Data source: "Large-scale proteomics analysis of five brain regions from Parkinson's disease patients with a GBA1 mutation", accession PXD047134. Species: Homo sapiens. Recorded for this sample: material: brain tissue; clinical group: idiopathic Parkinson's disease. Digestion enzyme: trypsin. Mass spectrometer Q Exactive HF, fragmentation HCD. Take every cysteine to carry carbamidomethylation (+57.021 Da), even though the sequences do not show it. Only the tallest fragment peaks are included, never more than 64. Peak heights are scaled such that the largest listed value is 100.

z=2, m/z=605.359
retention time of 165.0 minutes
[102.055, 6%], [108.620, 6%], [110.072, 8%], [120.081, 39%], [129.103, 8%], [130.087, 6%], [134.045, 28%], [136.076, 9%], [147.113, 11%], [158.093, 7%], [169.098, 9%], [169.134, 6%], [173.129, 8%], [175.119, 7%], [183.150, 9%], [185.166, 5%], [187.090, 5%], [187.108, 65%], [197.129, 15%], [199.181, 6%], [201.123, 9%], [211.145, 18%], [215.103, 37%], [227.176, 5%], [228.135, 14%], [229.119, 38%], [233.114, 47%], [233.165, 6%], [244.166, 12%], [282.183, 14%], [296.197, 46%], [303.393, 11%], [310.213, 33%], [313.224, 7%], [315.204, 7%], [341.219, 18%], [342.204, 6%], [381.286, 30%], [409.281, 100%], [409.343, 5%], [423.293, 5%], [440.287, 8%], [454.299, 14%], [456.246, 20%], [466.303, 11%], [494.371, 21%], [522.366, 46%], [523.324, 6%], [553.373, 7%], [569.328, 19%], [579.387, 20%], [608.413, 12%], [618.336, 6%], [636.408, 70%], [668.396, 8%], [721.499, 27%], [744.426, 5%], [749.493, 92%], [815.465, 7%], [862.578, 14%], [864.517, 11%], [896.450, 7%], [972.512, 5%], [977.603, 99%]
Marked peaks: y1 at 134.045; y2 at 233.114; b2 at 211.145; b3 at 310.213; b4 at 409.281; b5 at 522.366; b6 at 579.387; b7 at 636.408; b8 at 749.493; b9 at 862.578; b10 at 977.603; y2-H2O at 215.103; a2 at 183.150; a4 at 381.286; a5 at 494.371; a7 at 608.413; a8 at 721.499; int PV-CO at 169.134; int PV at 197.129; int LL-CO at 199.181; int LD-CO at 201.123; int LL at 227.176; int IGG at 228.135; int LD at 229.119; int PVV at 296.197; int IGGL at 341.219; int LLD at 342.204; int PVVIG at 466.303; int PVVIGG at 523.324
Sequence: LPVVIGGLLDVD (prob. 99%)
PTMs: none; Theoretical neutral mass: 1208.7016 Da; Cleavages seen: 10 of 11; Source protein: Clathrin heavy chain 1 (CLTC, Q00610); Protein's organism: Homo sapiens; Precursor neutral mass: 1208.703 Da; Cleavage: one end was not made by the enzyme; Residues whose order the peaks leave open: L1-P2